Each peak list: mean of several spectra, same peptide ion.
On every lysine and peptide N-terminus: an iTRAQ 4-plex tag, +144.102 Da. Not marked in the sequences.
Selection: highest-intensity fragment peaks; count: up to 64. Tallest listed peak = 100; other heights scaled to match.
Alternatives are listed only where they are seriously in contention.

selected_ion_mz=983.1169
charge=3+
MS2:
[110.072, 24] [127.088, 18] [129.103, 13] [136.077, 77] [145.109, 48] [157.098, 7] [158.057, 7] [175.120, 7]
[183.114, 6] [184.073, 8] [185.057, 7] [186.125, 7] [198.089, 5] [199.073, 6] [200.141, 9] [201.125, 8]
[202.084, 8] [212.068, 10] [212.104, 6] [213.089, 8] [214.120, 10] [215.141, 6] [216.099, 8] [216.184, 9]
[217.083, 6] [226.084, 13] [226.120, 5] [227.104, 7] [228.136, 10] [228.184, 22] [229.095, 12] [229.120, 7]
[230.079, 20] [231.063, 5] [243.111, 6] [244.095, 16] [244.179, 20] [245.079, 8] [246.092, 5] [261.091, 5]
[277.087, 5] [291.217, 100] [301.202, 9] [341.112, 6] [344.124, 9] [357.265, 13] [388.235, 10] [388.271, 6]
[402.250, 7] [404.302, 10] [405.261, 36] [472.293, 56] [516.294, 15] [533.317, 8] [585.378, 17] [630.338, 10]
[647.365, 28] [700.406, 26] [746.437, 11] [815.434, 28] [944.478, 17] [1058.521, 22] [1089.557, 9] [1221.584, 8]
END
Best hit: VIDLDDENYMNDNVM[+15.9949]EMVNQNK (uncertain); else VIDLDDENYMNDNVMEM[+15.9949]VNQNK (outside chance); else VIDLDDENYM[+15.9949]NDNVMEMVNQNK (outside chance)
Ion assignments (top candidate):
* 136.077 = imm. Y
* 145.109 = intact tag
* 186.125 = NV-CO internal
* 201.125 = ID-CO internal
* 202.084 = ND-CO internal
* 214.120 = NV internal
* 216.099 = EN-CO internal
* 216.184 = a1
* 217.083 = DE-CO internal
* 226.084 = EN-H2O internal
* 229.120 = ID internal
* 230.079 = ND internal
* 231.063 = DD internal
* 243.111 = NQ internal
* 244.095 = EN internal
* 244.179 = b1
* 245.079 = DE internal
* 246.092 = MN internal
* 261.091 = EM internal
* 277.087 = M[+15.9949]E internal
* 291.217 = y1
* 344.124 = NDN internal
* 357.265 = b2
* 388.235 = y2-NH3
* 405.261 = y2
* 472.293 = b3
* 516.294 = y3-NH3
* 533.317 = y3
* 585.378 = b4
* 630.338 = y4-NH3
* 647.365 = y4
* 700.406 = b5
* 746.437 = y5
* 815.434 = b6
* 944.478 = b7
* 1058.521 = b8
* 1089.557 = y8-CH4SO
* 1221.584 = b9

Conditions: Species of origin: Plasmodium falciparum. MS2 fragmentation method: HCD.